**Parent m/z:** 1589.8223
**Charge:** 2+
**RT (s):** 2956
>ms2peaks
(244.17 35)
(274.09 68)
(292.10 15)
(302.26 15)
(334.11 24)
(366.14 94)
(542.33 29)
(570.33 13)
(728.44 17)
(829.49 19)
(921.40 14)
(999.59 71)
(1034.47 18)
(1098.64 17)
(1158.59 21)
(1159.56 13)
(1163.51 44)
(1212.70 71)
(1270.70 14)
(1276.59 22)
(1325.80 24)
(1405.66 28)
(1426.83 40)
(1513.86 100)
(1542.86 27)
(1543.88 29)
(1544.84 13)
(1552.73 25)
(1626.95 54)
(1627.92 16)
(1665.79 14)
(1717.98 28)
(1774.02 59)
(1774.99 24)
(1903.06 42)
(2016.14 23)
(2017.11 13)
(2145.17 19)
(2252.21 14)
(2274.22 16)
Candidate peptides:
* IEGLTDEFEELEFLSTINVGLTSVANLPK, 0.90
Modifications: none
Chemical formula: C143H228N32O49
Monoisotopic mass: 3177.6333 Da
Matched intensity: 63%
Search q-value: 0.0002
Protein match: Acidic leucine-rich nuclear phosphoprotein 32 family member (ANP32A, A0A3Q2HNB9)
Protein positions: 195-223
Taxon: Equus caballus
Observed mass: 3177.630 Da
Ion assignments: y2 244.17; y5 542.33; y7 728.44; y8 829.49; y10 999.59; b9 1034.47; y11 1098.64; b10 1163.51; y12 1212.70; b11 1276.59; y13 1325.80; b12 1405.66; y14 1426.83; y15 1513.86; b13 1552.73; y16 1626.95; b14 1665.79; y17 1774.02; y18 1903.06; y19 2016.14; y20 2145.17; y21 2274.22

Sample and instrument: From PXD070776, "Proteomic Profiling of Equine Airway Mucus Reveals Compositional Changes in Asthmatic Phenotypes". The origin of the sample is Equus caballus. Conditions of this sample: material: airway mucus from bronchoalveolar lavage fluid; extract: Alcian Blue precipitated mucus pellet, FASP tryptic digest. Digestion was done with trypsin. The mass spectrometer used was Q Exactive HF, with HCD as the fragmentation method.